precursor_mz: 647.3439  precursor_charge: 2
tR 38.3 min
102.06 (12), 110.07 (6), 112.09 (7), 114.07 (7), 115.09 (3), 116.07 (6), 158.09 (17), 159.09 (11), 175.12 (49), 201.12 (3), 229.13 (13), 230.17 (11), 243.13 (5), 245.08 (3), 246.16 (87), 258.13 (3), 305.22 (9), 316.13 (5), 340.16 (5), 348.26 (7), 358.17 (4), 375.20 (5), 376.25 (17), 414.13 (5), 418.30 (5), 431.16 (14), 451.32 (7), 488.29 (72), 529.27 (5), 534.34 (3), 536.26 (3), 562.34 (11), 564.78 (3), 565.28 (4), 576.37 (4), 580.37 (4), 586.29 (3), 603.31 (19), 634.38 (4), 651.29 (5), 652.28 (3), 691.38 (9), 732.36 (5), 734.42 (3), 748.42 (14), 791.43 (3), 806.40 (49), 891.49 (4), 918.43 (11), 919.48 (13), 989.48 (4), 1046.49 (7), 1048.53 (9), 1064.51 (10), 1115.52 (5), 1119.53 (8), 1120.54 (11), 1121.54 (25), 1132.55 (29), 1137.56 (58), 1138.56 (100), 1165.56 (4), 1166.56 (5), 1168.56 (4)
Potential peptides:
1) [TMTpro]-AWEDLEAR (confident)
Modified residues: a TMTpro tag on the N-terminus
Explained intensity: 53%
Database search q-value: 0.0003
Source protein: Centrosomal protein of 170 kDa protein B (Cep170b, Q80U49)
Protein positions: 1453-1460
Protein's organism: Mus musculus
Observed mass: 1292.673 Da
Peaks accounted for:
m/z 175.12: y1
m/z 246.16: y2
m/z 375.20: y3
m/z 488.29: y4
m/z 603.31: y5
m/z 732.36: y6
m/z 918.43: y7
m/z 376.25: b1
m/z 562.34: b2
m/z 691.38: b3
m/z 806.40: b4
m/z 1048.53: b6
m/z 158.09: y1-NH3
m/z 229.13: y2-NH3
m/z 586.29: y5-NH3
m/z 348.26: a1
m/z 534.34: a2
m/z 243.13: internal-LE
m/z 245.08: internal-ED
m/z 316.13: internal-WE
m/z 431.16: internal-WED
m/z 102.06: Imm-E
m/z 112.09: Imm-R-NH3
m/z 159.09: Imm-W
m/z 305.22: whole tag

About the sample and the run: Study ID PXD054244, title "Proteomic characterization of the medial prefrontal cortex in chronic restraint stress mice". Source organism: Mus musculus. Medial prefrontal cortex lysed in SDS buffer with protease inhibitors, reduced with DTT, alkylated with iodoacetamide, acetone precipitated, digested, TMT labelled; LC-MS/MS on Orbitrap Fusion Lumos. Sample conditions: material: medial prefrontal cortex. The proteins were cleaved with trypsin. Which instrument? Orbitrap Fusion Lumos.